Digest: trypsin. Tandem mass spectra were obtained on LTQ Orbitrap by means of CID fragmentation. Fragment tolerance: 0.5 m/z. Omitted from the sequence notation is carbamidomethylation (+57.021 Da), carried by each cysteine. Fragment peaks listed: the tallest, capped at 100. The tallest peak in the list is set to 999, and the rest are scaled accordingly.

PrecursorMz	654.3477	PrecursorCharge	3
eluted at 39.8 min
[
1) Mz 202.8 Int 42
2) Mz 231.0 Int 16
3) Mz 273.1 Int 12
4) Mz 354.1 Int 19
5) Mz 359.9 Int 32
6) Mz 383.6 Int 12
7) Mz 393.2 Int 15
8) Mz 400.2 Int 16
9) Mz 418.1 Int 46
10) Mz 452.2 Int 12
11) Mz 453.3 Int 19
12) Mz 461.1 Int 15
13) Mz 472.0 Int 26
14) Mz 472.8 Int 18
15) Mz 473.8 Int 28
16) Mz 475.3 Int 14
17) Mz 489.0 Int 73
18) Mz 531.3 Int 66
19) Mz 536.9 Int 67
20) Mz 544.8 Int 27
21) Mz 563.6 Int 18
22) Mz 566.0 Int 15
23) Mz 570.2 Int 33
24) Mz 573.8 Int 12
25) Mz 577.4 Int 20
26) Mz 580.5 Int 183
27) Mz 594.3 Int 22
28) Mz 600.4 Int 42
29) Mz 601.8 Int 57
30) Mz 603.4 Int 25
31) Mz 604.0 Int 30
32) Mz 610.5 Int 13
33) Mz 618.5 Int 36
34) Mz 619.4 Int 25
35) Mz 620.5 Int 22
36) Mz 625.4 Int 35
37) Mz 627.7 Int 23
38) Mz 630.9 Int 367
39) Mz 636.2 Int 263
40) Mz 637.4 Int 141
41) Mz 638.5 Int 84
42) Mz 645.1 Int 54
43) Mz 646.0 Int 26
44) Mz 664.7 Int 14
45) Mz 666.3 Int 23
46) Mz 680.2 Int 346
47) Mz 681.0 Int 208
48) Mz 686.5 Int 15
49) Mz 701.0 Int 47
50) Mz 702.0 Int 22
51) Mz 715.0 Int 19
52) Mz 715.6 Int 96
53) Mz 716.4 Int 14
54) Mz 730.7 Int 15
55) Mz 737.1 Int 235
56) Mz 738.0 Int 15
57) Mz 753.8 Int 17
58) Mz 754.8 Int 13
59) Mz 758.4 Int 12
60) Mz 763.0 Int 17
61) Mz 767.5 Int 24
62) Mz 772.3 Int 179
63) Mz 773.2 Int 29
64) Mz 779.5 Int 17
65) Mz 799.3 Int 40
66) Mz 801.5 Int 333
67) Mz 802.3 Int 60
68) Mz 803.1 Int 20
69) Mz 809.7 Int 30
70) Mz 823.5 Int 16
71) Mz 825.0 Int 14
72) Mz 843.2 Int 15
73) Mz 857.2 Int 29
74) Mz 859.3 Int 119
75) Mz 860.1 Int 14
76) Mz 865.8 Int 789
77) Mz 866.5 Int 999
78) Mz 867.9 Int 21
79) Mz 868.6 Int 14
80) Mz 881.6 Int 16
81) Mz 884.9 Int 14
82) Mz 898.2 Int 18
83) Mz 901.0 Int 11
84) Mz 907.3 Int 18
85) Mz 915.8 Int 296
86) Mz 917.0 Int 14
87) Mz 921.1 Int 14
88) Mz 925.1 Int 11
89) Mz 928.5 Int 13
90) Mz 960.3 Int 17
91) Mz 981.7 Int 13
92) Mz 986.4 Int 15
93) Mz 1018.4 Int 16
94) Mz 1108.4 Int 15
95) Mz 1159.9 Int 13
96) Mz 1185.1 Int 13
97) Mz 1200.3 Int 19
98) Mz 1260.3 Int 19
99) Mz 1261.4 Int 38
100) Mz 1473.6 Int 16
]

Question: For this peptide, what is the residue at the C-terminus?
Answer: Residue: arginine (R).

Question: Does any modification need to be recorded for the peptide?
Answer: No, none.

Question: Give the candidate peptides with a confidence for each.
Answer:
1. MVEEIVTSEGQKVLGWR | 99%

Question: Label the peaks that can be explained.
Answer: 865.8: y(15)^2+, 630.9: y(11)^2+, 680.2: y(12)^2+, 801.5: y(14)^2+, 915.8: y(16)^2+, 737.1: y(13)^2+, 580.5: y(10)^2+, 772.3: b(14)^2+, 715.6: b(13)^2+, 489.0: b(4), 536.9: y(9)^2+, 531.3: y(4), 418.1: y(3), 359.9: b(3), 666.3: b(12)^2+

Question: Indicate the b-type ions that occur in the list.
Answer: b3, b4, b12, b13 and b14.

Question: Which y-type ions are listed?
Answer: y3, y4, y9, y10, y11, y12, y13, y14, y15 and y16.

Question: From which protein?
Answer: Glutamate synthase (NADH) large subunit (C8U37_10539, A0A2T5IMV9), residues 113 to 129.